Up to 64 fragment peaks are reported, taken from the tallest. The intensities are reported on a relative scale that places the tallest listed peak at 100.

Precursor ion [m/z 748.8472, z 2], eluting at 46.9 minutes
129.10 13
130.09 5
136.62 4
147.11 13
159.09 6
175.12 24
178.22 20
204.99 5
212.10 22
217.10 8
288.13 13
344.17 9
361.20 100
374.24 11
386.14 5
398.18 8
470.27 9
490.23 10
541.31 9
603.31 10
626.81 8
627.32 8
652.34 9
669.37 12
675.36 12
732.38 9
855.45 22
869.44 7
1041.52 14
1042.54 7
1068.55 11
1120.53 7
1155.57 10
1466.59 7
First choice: EDPNWWQASHVK
Confidence: 99%
Runners-up: none in contention
Modified residues: none | Chemical formula: C68H93N19O20 | Calculated mass: 1495.6844 Da | Precursor error: -3.1 ppm | Share of listed intensity explained: 31% | Backbone bonds with an ion: 8 of 11 | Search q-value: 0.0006 | Order taken from the database: E1-D2, S9-V11
Fragment assignments: y1-H2O at 129.10 | y1-NH3 at 130.09 | y1 at 147.11 | imm W at 159.09 | int. PNW at 398.18 | y4 at 470.27 | y5 at 541.31 | y10++ at 626.81 | y6-NH3 at 652.34 | y6 at 669.37 | y7 at 855.45 | y8 at 1041.52 | y9 at 1155.57

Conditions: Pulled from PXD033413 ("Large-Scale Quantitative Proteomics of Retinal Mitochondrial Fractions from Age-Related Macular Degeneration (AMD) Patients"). Sample species: Homo sapiens. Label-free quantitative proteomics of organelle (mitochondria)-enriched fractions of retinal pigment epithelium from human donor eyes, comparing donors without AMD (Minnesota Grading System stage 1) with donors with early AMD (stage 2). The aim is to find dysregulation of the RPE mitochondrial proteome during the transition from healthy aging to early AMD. Recorded for this sample: material: retinal pigment epithelium, organelle-enriched fraction; clinical group: early AMD (Minnesota Grading System stage 2). Proteins were cut into peptides with trypsin. Source instrument: Orbitrap Fusion Lumos.